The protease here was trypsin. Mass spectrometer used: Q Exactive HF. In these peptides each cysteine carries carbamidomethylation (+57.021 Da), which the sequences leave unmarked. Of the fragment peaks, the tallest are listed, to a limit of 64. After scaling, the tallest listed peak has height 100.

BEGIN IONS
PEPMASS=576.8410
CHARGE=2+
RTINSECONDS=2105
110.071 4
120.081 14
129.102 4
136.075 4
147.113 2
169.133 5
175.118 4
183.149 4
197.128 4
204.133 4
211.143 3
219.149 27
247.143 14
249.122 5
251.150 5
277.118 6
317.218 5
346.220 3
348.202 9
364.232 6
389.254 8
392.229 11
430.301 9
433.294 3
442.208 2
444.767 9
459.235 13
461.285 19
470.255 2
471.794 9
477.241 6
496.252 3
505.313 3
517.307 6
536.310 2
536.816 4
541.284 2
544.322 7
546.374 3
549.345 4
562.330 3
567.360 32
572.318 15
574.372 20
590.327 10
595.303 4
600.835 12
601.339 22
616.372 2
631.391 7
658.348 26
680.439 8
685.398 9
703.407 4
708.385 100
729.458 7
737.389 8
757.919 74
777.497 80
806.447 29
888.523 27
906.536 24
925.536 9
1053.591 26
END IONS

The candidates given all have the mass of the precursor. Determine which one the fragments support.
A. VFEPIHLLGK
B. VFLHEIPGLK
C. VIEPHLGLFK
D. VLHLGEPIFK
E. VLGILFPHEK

Answer: A, VFEPIHLLGK. Matches (b and y ions) = 10 for A, 5 for B, 2 for C, 2 for D and 2 for E.

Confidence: very high
Assignments: {"y7": 777.497, "y5": 567.360, "y8-H2O": 888.523, "a2": 219.149, "y8": 906.536, "PIHLL internal": 574.372, "PIHL internal": 461.285, "b2": 247.143, "immonium F": 120.081, "PIH internal": 348.202, "y4": 430.301, "y8-H2O 2+": 444.767, "y7 2+": 389.254, "y6": 680.439, "PIHLLG internal": 631.391, "EPIH internal": 477.241, "IHL internal": 364.232, "y3": 317.218, "immonium H": 110.071, "y1-H2O": 129.102, "y2": 204.133, "y1": 147.113}